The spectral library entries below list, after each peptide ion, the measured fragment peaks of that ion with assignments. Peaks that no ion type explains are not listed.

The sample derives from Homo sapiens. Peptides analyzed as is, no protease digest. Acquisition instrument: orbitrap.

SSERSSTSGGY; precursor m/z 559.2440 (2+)
84.045 57 imm(E-H2O)
102.056 56 imm(E)
136.076 810 imm(Y)
145.061 50 SG internal
147.077 51 a2
175.072 49 b2
182.082 999 y1
184.073 35 SGG-H2O internal
202.083 43 SGG internal
239.104 399 y2
296.124 108 y3
460.216 39 b4
606.286 42 a6
634.278 108 b6
717.320 72 b7-H2O
735.330 138 b7
794.367 128 a8
804.354 91 b8-H2O
822.361 175 b8
851.391 188 a9
879.388 343 b9
908.415 201 a10
936.402 542 b10
943.415 50 y9
Match confidence: firm, 99%

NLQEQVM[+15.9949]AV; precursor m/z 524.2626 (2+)
84.045 205 imm(E-H2O)
86.097 917 imm(L/I)
101.072 324 imm(Q)
118.087 719 y1
189.124 562 y2
191.085 179 M[+15.9949]A-CO internal
200.140 999 a2
219.080 215 M[+15.9949]A internal
228.135 303 b2
247.112 186 VM[+15.9949] internal
258.109 164 QE internal
318.149 117 y3-H2O
336.160 216 y3
339.167 185 b3-NH3
356.194 268 b3
375.170 109 QVM[+15.9949] internal
386.168 146 QEQ internal
468.208 153 b4-NH3
485.236 244 b4
613.295 334 b5
695.339 169 b6-NH3
712.365 367 b6
Match confidence: firm, 99%

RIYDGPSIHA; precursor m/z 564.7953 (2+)
86.097 262 imm(L/I)
110.072 999 imm(H)
136.076 91 imm(Y)
209.105 92 y2-H2O
227.114 555 y2
340.197 26 y3
386.194 30 b7-H2O²⁺
506.270 28 y5-H2O
520.275 72 b9²⁺
531.258 26 b4-NH3
548.284 377 b4
581.309 71 y6
605.303 65 b5
771.382 99 b7-H2O
789.390 280 b7
874.480 672 a8
884.475 34 b8-H2O
902.475 419 b8
Match confidence: firm, 99%

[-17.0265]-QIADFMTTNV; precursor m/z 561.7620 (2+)
86.097 367 imm(L/I)
87.056 117 imm(N)
118.087 301 y1
120.082 426 imm(F)
159.077 83 AD-CO internal
187.072 298 AD internal
197.129 999 a2
215.103 176 y2-NH3
225.123 307 b2
232.130 387 y2
233.096 112 MT internal
235.109 122 DF-CO internal
263.102 120 DF internal
279.116 115 FM internal
296.161 344 b3
333.176 120 y3
334.140 221 ADF internal
362.153 89 FMT-H2O internal
380.164 81 FMT internal
383.193 116 a4
411.189 960 b4
530.264 189 a5
558.257 305 b5
Match confidence: firm, 99%